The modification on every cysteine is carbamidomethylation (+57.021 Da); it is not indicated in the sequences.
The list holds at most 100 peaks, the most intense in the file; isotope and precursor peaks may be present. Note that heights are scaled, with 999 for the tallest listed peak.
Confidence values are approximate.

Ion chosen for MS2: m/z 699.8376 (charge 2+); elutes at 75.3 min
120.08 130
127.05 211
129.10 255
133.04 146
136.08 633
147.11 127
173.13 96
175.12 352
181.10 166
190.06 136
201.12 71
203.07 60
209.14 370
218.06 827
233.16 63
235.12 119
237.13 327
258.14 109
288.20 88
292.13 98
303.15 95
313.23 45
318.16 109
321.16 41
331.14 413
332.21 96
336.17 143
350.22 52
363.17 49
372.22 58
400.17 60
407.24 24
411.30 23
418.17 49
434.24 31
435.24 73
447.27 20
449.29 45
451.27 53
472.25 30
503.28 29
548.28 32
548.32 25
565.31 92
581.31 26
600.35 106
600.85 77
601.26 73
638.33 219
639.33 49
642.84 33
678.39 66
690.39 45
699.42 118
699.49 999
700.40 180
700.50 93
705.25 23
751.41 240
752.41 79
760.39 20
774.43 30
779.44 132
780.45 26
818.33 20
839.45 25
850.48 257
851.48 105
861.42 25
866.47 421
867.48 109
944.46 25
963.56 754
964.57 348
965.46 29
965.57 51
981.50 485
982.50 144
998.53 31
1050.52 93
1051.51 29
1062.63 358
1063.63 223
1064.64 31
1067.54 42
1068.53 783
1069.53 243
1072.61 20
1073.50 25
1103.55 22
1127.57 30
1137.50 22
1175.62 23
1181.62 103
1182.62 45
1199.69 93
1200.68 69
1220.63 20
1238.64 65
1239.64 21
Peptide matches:
1) CGLSN(+0.98)STLNYLR: near certain, 99%
Precursor mass error: -0.2 ppm | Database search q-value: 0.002 | Neutral mass: 1397.661 Da | Order taken from the database: none
Fragment ions:
mz,ion
175.12,y1
288.20,y2
451.27,y3
565.31,y4
678.39,y5
779.44,y6
866.47,y7
981.50,y8
1068.53,y9
1181.62,y10
1238.64,y11
218.06,b2
331.14,b3
418.17,b4
434.24,y3-NH3
548.28,y4-NH3
1050.52,y9-H2O
1220.63,y11-H2O
400.17,b4-H2O
133.04,a1
190.06,a2
303.15,a3
173.13,internal LS-CO
201.12,internal LS
203.07,internal SN(+0.98)
258.14,internal GLS
136.08,Y immonium
780.45,y6 M+1
867.48,y7 M+1
982.50,y8 M+1
1069.53,y9 M+1
1182.62,y10 M+1
1239.64,y11 M+1

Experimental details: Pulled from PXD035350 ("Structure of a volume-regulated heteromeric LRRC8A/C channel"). The study's record names Homo sapiens and Mus musculus. The protein sample was treated with trypsin for digestion. Which instrument? Orbitrap Exploris 480.